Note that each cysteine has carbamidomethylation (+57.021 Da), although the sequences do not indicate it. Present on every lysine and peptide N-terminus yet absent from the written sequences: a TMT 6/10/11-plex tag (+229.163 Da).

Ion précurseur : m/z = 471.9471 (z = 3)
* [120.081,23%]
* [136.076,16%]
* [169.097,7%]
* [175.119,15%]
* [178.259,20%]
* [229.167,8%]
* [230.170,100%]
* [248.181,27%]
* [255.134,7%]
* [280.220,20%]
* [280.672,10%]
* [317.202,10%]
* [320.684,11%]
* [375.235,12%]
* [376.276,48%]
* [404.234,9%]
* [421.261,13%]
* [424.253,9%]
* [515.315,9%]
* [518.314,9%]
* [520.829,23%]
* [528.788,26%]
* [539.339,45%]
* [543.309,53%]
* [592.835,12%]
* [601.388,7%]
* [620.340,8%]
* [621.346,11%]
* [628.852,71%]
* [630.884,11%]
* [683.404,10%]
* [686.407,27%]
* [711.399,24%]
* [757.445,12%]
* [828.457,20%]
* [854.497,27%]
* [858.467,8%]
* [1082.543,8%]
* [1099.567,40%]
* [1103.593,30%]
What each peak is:
376.28 → y_1
539.34 → y_2
686.41 → y_3
757.45 → y_4
854.50 → y_5
317.20 → b_1
404.23 → b_2
280.67 → b_3 2+
543.31 → b_3-NH3
320.68 → b_4-NH3 2+
711.40 → b_5-NH3
858.47 → b_6-NH3
120.08 → imm(F)
136.08 → imm(Y)
230.17 → tag ion
Leading candidate: SSRPAFYK, secure, 99%
Formula: C60[13C]8H106N14[15N]2O16
Calculated mass: 1412.8182 Da
Mass error: +0.9 ppm
Explained intensity: 49%
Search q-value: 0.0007
Order not shown by the fragments: none

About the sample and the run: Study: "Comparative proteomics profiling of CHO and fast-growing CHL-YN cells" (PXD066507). Sample: Cricetulus griseus. Conditions of this sample: tmt channels: CHO-K1-IgG cells, CHL-YN-IgG cells, lung tissue (triplicates); fraction: 12. Cleavage enzyme: trypsin. For these measurements the instrument was Orbitrap Fusion Lumos and fragmentation was done by HCD.